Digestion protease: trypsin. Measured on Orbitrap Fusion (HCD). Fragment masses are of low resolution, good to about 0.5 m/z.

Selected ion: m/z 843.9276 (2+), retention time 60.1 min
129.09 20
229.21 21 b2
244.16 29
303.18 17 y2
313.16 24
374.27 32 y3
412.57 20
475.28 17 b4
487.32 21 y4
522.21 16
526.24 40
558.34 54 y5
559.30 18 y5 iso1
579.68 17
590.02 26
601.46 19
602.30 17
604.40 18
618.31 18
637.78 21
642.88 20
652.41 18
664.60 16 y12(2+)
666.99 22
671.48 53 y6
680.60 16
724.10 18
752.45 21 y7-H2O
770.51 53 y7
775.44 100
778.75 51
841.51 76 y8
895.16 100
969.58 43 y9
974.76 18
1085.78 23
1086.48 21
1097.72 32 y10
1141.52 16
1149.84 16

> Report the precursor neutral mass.
The neutral mass is 1685.841 Da, from (m/z − 1.00728) × 2.

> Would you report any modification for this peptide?
No, there is none to report.

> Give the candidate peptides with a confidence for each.
LDMDDQQAVIALAQR
Certainty: near certain, 99%

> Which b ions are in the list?
b2 and b4.

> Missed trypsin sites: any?
None were missed.

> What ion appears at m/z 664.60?
Assignment for m/z 664.60: y12(2+), i.e. the last 12 residues (DDQQAVIALAQR), charge 2+.

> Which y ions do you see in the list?
y2, y3, y4, y5, y6, y7, y8, y9, y10 and y12.